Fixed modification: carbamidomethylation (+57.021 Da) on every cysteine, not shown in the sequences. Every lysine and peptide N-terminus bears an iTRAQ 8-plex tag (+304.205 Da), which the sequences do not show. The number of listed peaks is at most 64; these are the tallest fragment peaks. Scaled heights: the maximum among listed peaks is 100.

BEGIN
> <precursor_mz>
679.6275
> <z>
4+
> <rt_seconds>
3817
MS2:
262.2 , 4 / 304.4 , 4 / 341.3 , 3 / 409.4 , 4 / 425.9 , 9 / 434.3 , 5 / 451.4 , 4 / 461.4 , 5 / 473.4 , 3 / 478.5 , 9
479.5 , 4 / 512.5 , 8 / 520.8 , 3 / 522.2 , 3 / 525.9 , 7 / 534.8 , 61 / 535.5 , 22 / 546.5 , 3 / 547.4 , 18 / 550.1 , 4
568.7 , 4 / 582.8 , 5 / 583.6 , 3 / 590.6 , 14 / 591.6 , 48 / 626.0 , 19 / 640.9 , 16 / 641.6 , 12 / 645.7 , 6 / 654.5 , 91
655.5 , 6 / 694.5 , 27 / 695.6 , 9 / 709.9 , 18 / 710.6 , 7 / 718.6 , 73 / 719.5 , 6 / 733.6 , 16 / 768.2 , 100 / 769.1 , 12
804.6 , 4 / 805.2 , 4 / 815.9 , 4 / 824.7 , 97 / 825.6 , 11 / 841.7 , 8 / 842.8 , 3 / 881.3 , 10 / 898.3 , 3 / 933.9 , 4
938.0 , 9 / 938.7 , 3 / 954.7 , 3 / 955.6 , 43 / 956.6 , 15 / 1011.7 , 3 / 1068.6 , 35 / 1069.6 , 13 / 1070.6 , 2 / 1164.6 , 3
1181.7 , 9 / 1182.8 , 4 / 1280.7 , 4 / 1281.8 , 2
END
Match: EIFFNILVQGAEEANKER
Reliability: 99%
Formula: C108[13C]14H195N31[15N]2O36
Explained intensity: 74%
Precursor neutral mass: 2714.481 Da
Order not fixed by the main ion series: N15-K16, E17-R18
Labelled peaks: y2 (304.4), y4++ (425.9), y5++ (461.4), y6++ (525.9), y7++ (590.6), y9++ (654.5), y10++ (718.6), y11++ (768.2), y11+++ (512.5), y12++ (824.7), y13++ (881.3), y14++ (938.0), y15++ (1011.7), b1 (434.3), b2 (547.4), b3 (694.5), b4 (841.7), b5 (955.6), b5++ (478.5), b6 (1068.6), b7 (1181.7), b7++ (591.6), b8 (1280.7), b10++ (733.6), b13++ (898.3), y8++ or y14+++ (626.0), b3 M+1 (695.6), b4 M+1 (842.8), b5 M+1 (956.6), b6 M+1 (1069.6), b7 M+1 (1182.8), b8 M+1 (1281.8)

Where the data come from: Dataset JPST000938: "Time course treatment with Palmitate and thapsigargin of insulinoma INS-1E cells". The sample derives from Rattus rattus. Sample conditions: material: INS-1E insulinoma cells; strain: INS-1E. Peptides were generated by digestion with trypsin. Peptides were fragmented with CID and the spectra were recorded on LTQ Orbitrap Velos. Fragment m/z values are accurate only to about 0.5.